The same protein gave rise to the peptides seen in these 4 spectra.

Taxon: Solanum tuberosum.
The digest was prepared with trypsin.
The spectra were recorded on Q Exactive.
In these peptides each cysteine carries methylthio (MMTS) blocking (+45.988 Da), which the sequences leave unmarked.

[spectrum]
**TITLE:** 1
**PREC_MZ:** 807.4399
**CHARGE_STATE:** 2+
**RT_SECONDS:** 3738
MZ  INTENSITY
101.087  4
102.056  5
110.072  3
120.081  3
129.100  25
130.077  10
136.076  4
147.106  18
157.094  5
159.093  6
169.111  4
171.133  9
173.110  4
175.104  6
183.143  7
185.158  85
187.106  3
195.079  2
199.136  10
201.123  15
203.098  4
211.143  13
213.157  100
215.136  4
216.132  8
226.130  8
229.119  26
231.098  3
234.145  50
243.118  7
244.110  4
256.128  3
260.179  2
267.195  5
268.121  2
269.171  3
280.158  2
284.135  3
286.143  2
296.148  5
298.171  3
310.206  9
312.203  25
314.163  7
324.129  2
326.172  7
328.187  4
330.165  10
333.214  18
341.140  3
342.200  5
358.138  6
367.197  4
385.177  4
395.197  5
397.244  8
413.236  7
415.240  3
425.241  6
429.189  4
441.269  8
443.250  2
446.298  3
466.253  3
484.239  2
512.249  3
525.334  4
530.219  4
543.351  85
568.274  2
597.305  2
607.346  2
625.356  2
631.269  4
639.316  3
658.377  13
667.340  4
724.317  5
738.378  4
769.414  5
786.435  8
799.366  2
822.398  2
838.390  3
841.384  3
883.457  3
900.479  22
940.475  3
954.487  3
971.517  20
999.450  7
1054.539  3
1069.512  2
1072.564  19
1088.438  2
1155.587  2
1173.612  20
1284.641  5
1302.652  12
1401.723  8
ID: LVVETTANQDPLVSK
Estimated probability: 99%
Peak labels: 234.15 = y2, 333.21 = y3, 446.30 = y4, 543.35 = y5, 658.38 = y6, 786.44 = y7, 900.48 = y8, 971.52 = y9, 1072.56 = y10, 1173.61 = y11, 1302.65 = y12, 1401.72 = y13, 213.16 = b2, 441.27 = b4, 216.13 = y2-18, 769.41 = y7-17, 883.46 = y8-17, 954.49 = y9-17, 1284.64 = y12-18, 625.36 = b6-18, 187.11 = internal-VS, 201.12 = internal-VE-28, 211.14 = internal-PL, 229.12 = internal-VE, 231.10 = internal-ET, 326.17 = internal-DPL, 328.19 = internal-VVE, 330.17 = internal-VET, 358.14 = internal-NQD, 397.24 = internal-PLVS, 425.24 = internal-DPLV, 102.06 = immonium E

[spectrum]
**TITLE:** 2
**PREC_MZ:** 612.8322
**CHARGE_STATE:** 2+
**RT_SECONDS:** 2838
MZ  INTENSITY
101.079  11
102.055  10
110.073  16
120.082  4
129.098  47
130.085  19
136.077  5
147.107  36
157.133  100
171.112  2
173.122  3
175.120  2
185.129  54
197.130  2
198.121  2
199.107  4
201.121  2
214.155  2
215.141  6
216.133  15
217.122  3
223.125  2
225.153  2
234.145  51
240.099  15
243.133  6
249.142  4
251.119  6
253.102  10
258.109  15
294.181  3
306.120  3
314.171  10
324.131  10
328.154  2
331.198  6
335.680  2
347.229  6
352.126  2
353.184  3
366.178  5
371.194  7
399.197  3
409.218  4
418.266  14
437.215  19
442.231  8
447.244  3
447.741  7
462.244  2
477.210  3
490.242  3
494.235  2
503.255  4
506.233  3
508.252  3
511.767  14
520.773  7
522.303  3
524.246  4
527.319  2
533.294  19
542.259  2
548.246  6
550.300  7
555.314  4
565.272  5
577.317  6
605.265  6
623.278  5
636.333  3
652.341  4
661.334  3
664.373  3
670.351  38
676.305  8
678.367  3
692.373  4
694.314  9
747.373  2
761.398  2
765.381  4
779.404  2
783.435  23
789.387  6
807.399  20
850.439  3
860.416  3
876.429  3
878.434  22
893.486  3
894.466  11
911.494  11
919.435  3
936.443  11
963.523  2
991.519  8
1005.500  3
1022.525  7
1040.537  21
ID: ALEQLHDAISK
Estimated probability: 99%
Peak labels: 234.15 = y2, 347.23 = y3, 418.27 = y4, 533.29 = y5, 670.35 = y6, 335.68 = y6^2, 783.44 = y7, 911.49 = y8, 1040.54 = y9, 520.77 = y9^2, 577.32 = y10^2, 185.13 = b2, 314.17 = b3, 442.23 = b4, 555.31 = b5, 692.37 = b6, 807.40 = b7, 878.43 = b8, 991.52 = b9, 130.09 = y1-17, 216.13 = y2-18, 652.34 = y6-18, 893.49 = y8-18, 894.47 = y8-17, 447.24 = y8-18^2, 447.74 = y8-17^2, 1022.53 = y9-18, 511.77 = y9-18^2, 789.39 = b7-18, 157.13 = a2, 527.32 = a5, 664.37 = a6, 779.40 = a7, 850.44 = a8, 963.52 = a9, 215.14 = internal-LE-28, 240.10 = internal-EQ-18, 243.13 = internal-LE, 258.11 = internal-EQ, 324.13 = internal-HDA, 353.18 = internal-LEQ-18, 366.18 = internal-LHD, 371.19 = internal-LEQ, 437.22 = internal-LHDA, 494.24 = internal-QLHD, 508.25 = internal-EQLH, 102.06 = immonium E, 110.07 = immonium H

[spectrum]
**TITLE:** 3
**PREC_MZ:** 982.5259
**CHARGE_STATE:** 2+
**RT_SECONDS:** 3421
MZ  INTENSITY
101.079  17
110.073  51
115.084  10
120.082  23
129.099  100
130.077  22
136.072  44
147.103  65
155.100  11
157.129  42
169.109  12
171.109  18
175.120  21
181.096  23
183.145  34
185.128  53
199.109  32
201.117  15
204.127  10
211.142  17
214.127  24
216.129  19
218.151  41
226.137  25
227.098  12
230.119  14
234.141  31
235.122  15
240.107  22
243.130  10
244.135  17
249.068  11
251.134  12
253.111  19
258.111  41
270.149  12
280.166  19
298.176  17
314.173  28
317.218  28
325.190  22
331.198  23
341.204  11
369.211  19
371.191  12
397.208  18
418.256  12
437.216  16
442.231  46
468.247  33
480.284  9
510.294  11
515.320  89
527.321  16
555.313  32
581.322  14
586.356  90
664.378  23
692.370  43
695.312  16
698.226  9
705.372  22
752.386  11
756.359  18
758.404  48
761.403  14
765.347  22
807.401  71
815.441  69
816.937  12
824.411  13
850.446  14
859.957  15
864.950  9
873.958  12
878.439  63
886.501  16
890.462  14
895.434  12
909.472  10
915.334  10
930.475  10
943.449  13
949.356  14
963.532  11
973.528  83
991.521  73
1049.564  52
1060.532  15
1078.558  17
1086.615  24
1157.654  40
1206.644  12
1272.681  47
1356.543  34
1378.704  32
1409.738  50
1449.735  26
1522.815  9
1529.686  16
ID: ALEQLHDAISKGDAPTVAK
Estimated probability: 99%
Peak labels: 218.15 = y2, 317.22 = y3, 515.32 = y5, 586.36 = y6, 758.40 = y8, 886.50 = y9, 973.53 = y10, 1086.62 = y11, 1157.65 = y12, 1272.68 = y13, 1409.74 = y14, 705.37 = y14^2, 1522.82 = y15, 890.46 = y17^2, 185.13 = b2, 314.17 = b3, 442.23 = b4, 555.31 = b5, 692.37 = b6, 807.40 = b7, 878.44 = b8, 991.52 = b9, 1078.56 = b10, 1206.64 = b11, 1378.70 = b13, 1449.74 = b14, 824.41 = b16^2, 873.96 = b17^2, 909.47 = b18^2, 816.94 = y16-18^2, 1060.53 = b10-18, 864.95 = b17-18^2, 527.32 = a5, 664.38 = a6, 850.45 = a8, 963.53 = a9, 181.10 = internal-PT-18, 199.11 = internal-PT, 258.11 = internal-EQ, 280.17 = internal-PTV-18, 298.18 = internal-PTV, 369.21 = internal-APTV, 371.19 = internal-LEQ, 437.22 = internal-LHDA, 110.07 = immonium H

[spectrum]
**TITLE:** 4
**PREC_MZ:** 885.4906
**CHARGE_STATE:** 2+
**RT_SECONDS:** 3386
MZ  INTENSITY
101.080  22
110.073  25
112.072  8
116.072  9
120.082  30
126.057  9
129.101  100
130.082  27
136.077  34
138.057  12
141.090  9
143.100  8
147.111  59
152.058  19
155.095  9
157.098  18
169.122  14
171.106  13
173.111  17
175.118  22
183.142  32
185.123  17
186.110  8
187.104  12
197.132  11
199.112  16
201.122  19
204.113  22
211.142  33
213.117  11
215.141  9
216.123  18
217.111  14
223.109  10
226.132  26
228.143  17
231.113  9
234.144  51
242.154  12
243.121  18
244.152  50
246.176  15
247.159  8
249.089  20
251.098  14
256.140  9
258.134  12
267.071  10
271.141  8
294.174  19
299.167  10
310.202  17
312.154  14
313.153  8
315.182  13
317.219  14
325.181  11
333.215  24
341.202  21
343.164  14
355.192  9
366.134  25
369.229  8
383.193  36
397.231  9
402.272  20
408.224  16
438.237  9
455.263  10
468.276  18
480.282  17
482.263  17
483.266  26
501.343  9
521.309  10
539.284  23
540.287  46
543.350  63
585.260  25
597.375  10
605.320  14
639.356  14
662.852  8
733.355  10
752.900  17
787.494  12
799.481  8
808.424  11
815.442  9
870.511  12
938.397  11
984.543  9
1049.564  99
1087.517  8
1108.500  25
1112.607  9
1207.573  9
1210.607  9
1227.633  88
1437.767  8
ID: RLVVETTANQDPLVSK
Estimated probability: 99%
Peak labels: 147.11 = y1, 234.14 = y2, 333.22 = y3, 543.35 = y5, 597.38 = b5, 799.48 = b7, 870.51 = b8, 984.54 = b9, 1112.61 = b10, 1227.63 = b11, 662.85 = b12^2, 1437.77 = b13, 129.10 = y1-18, 1210.61 = b11-17, 605.32 = b11-18^2

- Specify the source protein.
  Superoxide dismutase (KY290_027822, A0ABQ7UG49).

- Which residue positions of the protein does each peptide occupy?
  ALEQLHDAISK (67-77), ALEQLHDAISKGDAPTVAK (67-85), RLVVETTANQDPLVSK (163-178), LVVETTANQDPLVSK (164-178).

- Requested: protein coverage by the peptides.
  Sequence coverage: 35/228 residues, 15%.